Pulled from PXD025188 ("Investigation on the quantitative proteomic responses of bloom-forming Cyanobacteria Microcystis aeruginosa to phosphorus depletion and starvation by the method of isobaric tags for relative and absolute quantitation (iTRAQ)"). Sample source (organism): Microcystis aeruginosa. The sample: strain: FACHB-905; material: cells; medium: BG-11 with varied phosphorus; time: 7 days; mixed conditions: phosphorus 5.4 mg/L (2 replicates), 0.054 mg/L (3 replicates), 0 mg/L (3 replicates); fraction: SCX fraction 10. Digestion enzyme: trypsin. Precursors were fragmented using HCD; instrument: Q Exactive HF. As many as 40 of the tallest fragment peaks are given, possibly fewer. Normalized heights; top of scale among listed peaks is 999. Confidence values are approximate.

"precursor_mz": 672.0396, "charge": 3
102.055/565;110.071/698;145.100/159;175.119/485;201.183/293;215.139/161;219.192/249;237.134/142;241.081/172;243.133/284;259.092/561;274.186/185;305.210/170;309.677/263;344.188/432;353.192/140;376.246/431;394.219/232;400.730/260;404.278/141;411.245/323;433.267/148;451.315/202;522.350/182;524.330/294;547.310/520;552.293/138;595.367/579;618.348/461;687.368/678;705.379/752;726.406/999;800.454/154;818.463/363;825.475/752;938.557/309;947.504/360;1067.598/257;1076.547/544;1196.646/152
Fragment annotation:
y1 +R 175.12
y2 +V 274.19
y3 +H 411.25
y4 +L 524.33
y5 +A 595.37
y6 +M 726.41
y7 +V 825.48
y8 +L 938.56
y9 +E 1067.60
y10 +E 1196.65
b1 +(itraq8)-A 376.25
b2 +G 433.27
b3 +N 547.31
b4 +A 618.35
b5 +S 705.38
b6 +L 818.46
b7 +E 947.50
b8 +E 1076.55
y3-NH3 394.22
b5-H2O 687.37
b6-H2O 800.45
internal LE-CO 215.14
internal HV 237.13
internal EE-H2O 241.08
internal LE 243.13
internal EE 259.09
imm. E 102.06
imm. H 110.07
cleaved tag 305.21
ID: (itraq8)-AGNASLEELVMALHVR, 99%
Modified residues: an iTRAQ 8-plex tag on the N-terminus
Calculated mass: 2013.0984 Da
Mass error: -0.7 ppm
Explained intensity: 83%
Protein match: 2-isopropylmalate synthase (leuA, B0JGK2)
Neutral mass: 2013.097 Da
Residues the ladder does not order: none